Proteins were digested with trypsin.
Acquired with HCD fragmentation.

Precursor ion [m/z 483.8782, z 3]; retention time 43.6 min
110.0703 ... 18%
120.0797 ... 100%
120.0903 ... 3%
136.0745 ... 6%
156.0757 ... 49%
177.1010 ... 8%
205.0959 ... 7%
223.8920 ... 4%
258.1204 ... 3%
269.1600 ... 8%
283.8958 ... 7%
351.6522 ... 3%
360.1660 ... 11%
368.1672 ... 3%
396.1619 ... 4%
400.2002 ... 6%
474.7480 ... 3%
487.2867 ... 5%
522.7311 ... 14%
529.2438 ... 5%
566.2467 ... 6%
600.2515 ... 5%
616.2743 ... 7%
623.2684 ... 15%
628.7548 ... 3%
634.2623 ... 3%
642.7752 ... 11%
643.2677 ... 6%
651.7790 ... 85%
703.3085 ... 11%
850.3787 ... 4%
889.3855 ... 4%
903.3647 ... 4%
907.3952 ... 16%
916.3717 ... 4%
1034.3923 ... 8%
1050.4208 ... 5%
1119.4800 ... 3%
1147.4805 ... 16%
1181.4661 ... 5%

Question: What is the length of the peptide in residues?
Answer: The peptide is 13 residues long.

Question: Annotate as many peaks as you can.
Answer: {"Imm-F": 120.08, "y12^2": 651.78, "y1": 156.08, "Imm-H": 110.07, "y8": 907.40, "y11^2": 623.27, "y9^2": 522.73, "y6": 703.31, "y12-H2O^2": 642.78, "a2": 177.10, "y2": 269.16, "b2": 205.10, "y5": 616.27, "y12-NH3^2": 643.27, "y3": 400.20, "y10^2": 566.25, "b11": 1181.47, "y4": 529.24, "b6": 600.25, "b10": 1050.42, "b9-H2O": 903.36, "internal GNSH": 396.16, "y8-H2O": 889.39, "y7": 850.38}

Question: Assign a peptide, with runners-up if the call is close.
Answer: {"FGNSHGFSSEMLH": "99%"}

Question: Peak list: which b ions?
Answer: b2, b6, b10 and b11.

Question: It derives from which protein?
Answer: RHTO0S05e06810g1_1 (RHTO0S_05e06810g, A0A061B144, Rhodotorula toruloides), residues 146 to 158; number of other genes with the same peptide: 2.

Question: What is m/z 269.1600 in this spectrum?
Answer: Peak at m/z 269.1600, assigned y2: the last 2 residues (LH), charge 1+.